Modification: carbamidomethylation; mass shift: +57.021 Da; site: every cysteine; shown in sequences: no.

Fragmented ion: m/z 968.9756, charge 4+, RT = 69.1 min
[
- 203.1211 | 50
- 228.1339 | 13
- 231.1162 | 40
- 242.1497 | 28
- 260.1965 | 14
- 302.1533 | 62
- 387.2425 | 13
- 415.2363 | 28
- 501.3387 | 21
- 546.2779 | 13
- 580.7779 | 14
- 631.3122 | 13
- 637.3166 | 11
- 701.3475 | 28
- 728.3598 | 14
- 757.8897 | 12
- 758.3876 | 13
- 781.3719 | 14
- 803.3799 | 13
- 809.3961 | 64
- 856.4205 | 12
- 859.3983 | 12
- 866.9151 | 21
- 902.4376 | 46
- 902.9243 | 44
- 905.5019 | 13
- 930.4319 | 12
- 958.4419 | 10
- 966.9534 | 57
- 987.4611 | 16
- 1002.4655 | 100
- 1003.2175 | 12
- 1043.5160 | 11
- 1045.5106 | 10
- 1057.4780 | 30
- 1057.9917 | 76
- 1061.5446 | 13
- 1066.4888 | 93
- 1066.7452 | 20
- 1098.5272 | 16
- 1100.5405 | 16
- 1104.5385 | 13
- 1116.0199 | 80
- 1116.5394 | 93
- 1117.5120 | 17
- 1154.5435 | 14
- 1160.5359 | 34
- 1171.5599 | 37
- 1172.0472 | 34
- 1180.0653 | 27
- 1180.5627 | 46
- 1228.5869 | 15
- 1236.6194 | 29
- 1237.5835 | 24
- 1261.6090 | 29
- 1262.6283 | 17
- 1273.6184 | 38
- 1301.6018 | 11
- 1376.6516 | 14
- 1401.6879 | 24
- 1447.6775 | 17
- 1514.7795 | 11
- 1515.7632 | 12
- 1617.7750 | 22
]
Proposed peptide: MVALMQEKNDLQLQVQAEADGLADAEERCDQLIK - 99%
Modifications: only the fixed ones; Elemental formula: C161H270N46O58S3; Monoisotopic mass: 3871.8754 Da; Error: -0.5 ppm; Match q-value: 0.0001; Protein match: Myosin-4 (Myh4, Q5SX39); Residues: 881-914; Taxon: Mus musculus; Neutral mass: 3871.873 Da
Matched peaks: [(260.1965, "y2"), (501.3387, "y4"), (1061.5446, "y8"), (1261.6090, "y10"), (631.3122, "y10^2+"), (1376.6516, "y11"), (1447.6775, "y12"), (1617.7750, "y14"), (809.3961, "y14^2+"), (866.9151, "y15^2+"), (902.4376, "y16^2+"), (966.9534, "y17^2+"), (1002.4655, "y18^2+"), (1066.4888, "y19^2+"), (1116.0199, "y20^2+"), (1180.0653, "y21^2+"), (1236.6194, "y22^2+"), (231.1162, "b2"), (302.1533, "b3"), (415.2363, "b4"), (546.2779, "b5"), (803.3799, "b7"), (1045.5106, "b9"), (1160.5359, "b10"), (580.7779, "b10^2+"), (1273.6184, "b11"), (637.3166, "b11^2+"), (1401.6879, "b12"), (701.3475, "b12^2+"), (1514.7795, "b13"), (757.8897, "b13^2+"), (758.3876, "y6-H2O"), (1043.5160, "y8-H2O"), (958.4419, "y17-NH3^2+"), (1057.4780, "y19-H2O^2+"), (1057.9917, "y19-NH3^2+"), (1171.5599, "y21-NH3^2+"), (203.1211, "a2"), (387.2425, "a4"), (228.1339, "QV internal"), (242.1497, "LQ internal"), (1180.5627, "y21^2+ isotope")]

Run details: The biological material was derived from Mus musculus. The sample: material: tibialis anterior muscle (pooled); extract: diGly (K-ε-GG) ubiquitin remnant peptide enrichment. Proteins were proteolysed with trypsin. The instrument was Orbitrap Fusion Lumos, and the fragmentation method was HCD.